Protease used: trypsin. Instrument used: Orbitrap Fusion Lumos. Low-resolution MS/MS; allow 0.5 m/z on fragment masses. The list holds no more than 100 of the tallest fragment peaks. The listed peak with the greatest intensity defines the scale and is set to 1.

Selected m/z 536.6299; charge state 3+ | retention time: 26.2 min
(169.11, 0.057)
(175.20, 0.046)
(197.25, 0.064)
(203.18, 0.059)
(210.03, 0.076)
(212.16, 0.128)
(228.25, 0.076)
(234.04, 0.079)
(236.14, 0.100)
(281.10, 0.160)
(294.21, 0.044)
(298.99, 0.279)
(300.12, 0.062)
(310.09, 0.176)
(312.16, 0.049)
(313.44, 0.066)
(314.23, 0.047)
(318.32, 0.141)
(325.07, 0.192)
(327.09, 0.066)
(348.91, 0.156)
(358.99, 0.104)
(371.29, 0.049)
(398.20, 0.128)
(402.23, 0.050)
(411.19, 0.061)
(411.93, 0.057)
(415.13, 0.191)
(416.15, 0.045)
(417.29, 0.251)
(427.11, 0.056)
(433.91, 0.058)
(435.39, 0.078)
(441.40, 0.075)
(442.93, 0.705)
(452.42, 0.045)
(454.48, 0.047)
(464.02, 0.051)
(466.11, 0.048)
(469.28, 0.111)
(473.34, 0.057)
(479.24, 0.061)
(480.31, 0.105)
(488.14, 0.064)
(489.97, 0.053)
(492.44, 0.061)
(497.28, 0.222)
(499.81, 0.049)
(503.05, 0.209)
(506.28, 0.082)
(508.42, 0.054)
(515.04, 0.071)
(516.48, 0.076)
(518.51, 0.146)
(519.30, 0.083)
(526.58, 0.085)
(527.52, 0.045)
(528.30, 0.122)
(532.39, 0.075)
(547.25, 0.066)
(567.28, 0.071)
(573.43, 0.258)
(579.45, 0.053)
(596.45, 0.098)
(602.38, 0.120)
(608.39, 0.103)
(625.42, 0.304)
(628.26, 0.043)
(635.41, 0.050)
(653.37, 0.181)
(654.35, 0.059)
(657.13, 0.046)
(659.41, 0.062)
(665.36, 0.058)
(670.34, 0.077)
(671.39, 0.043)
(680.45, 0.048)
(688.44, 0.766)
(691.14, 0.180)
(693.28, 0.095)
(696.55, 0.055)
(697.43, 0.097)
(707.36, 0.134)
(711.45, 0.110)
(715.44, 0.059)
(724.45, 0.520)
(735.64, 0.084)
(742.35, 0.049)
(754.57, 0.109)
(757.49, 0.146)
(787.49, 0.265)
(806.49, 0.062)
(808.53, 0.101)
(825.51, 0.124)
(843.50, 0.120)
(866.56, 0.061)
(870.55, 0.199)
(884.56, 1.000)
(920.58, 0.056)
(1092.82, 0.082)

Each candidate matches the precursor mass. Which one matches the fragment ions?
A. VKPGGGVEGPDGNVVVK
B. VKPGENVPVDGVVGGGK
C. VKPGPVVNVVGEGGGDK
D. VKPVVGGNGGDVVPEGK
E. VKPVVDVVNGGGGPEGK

B fits best. How many b and y ions does each candidate match? 8 for A, 22 for B, 7 for C, 9 for D and 6 for E.

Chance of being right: 99%
Explained peaks: y4 (318.32), y5 (417.29), y6 (516.48), y7 (573.43), y8 (688.44), y9 (787.49), y10 (884.56), y10 2+ (442.93), y11 2+ (492.44), y15 2+ (691.14), b2 (228.25), b6 (625.42), b7 (724.45), b9 (920.58), b10 2+ (518.51), b12 2+ (596.45), y10-H2O (866.56), b6-NH3 (608.39)